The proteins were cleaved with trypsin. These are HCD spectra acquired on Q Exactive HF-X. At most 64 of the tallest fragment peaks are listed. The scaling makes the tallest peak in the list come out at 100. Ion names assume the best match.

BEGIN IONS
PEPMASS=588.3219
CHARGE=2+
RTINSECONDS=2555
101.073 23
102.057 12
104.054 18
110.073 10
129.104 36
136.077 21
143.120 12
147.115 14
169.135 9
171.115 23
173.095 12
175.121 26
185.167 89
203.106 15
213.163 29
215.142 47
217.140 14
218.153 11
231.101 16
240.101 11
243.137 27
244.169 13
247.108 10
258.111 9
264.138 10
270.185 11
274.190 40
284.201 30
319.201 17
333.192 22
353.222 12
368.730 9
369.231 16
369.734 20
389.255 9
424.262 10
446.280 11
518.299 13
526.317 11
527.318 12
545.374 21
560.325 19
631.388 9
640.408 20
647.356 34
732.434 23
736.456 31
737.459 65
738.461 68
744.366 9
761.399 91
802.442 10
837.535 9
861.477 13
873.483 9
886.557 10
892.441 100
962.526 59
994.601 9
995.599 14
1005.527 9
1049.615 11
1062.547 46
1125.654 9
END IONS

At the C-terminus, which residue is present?
R, arginine.

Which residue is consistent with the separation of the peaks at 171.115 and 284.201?
The gap amounts to 113.086; the matching residue is leucine or isoleucine (L/I) at residue mass 113.084.

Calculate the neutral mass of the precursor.
1174.629 Da = 2 × (m/z − 1.00728).

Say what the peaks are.
175.12 [y(1) +R], 333.19 [y(3) +SA], 446.28 [y(4) +I], 560.33 [y(5) +N], 647.36 [y(6) +S], 761.40 [y(7) +N], 892.44 [y(8) +M], 1005.53 [y(9) +I], 1062.55 [y(10) +G], 171.12 [b(2) +IG], 284.20 [b(3) +I], 744.37 [y(7)-17], 143.12 [a(2)], 104.05 [M immonium]

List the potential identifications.
IGIMNSNISAR (near certain)

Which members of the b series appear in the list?
b2 and b3.

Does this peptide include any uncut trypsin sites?
No missed sites.